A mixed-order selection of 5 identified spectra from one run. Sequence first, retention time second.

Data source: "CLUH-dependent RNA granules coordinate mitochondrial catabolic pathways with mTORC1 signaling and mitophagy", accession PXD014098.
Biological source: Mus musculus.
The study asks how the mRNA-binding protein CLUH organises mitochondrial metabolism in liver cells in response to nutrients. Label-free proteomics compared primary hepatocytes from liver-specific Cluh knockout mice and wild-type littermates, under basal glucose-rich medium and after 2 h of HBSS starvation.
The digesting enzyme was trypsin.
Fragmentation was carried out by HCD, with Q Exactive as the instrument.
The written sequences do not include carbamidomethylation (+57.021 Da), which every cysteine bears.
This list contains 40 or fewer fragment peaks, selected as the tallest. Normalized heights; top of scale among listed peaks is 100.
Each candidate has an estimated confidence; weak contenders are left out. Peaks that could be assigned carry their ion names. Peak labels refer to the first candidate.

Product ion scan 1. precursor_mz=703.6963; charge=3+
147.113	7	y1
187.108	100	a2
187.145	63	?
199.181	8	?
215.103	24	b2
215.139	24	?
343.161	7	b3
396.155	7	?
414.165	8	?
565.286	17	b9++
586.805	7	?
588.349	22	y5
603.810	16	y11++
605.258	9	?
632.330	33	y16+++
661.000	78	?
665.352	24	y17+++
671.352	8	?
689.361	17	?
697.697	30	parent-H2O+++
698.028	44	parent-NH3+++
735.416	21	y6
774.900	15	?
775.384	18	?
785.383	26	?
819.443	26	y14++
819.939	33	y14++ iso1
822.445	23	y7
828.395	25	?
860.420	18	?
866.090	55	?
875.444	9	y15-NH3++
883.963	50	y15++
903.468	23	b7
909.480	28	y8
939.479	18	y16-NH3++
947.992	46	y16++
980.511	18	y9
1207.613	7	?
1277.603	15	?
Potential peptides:
1. DVQEFRKPEASSFSTPRK: 99%
RT: 64.2 min

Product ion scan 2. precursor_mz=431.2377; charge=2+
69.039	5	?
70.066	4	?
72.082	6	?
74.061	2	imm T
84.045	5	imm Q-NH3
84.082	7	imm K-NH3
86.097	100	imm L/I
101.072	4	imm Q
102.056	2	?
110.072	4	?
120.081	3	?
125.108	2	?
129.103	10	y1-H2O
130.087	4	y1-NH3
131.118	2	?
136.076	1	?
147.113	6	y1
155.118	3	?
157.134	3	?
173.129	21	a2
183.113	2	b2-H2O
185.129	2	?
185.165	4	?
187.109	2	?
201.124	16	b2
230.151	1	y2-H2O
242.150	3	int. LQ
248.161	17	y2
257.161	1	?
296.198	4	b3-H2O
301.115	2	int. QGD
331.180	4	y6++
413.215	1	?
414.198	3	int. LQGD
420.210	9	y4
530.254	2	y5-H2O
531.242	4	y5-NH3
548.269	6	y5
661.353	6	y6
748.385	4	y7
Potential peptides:
1. LSLQGDTK: 99%
RT: 39.4 min

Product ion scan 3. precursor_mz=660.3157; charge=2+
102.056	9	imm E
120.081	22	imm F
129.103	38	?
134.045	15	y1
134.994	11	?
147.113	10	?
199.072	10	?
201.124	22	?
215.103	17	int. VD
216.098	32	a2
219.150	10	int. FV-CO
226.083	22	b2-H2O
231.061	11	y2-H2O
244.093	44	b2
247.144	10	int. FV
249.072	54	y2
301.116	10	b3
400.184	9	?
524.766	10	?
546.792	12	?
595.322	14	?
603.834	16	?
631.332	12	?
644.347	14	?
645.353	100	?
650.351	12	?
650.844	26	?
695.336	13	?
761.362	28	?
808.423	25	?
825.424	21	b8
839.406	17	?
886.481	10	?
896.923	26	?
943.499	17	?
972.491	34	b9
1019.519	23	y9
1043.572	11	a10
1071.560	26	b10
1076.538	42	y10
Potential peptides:
1. NEGPGRLTFVDD: 99%
RT: 96.8 min

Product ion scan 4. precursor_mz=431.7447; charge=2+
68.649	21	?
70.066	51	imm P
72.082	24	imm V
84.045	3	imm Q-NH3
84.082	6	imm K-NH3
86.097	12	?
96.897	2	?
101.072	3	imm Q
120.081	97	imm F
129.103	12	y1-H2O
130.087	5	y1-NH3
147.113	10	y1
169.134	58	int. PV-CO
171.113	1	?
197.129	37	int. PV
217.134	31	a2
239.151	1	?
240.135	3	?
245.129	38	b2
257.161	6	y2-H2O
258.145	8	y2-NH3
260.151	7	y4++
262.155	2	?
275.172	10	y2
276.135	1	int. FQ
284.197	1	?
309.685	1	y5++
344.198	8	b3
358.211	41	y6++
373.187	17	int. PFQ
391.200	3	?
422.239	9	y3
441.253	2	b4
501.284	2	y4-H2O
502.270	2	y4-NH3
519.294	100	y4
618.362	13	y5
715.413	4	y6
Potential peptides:
1. FPVPFQK: 99%
RT: 109.1 min

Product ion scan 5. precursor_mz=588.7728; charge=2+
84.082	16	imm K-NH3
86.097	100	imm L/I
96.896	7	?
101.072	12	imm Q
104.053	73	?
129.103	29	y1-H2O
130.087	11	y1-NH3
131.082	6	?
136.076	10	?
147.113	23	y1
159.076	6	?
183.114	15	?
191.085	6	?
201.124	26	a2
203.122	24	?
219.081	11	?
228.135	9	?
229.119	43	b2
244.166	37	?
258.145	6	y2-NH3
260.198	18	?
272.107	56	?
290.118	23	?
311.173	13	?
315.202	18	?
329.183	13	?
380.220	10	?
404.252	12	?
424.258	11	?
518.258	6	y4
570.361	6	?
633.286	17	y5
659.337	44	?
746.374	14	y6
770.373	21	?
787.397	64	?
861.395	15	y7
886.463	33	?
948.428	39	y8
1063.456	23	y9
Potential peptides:
1. IDSDLDNEQK: 99%
Likely co-fragmented peptide: ASMVQSQEAPK (2+, m/z 588.29): 159.076 [b2]; 244.166 [y2]; 290.118 [b3]; 315.202 [y3]; 659.337 [y6]; 787.397 [y7]; 886.463 [y8]
RT: 32.2 min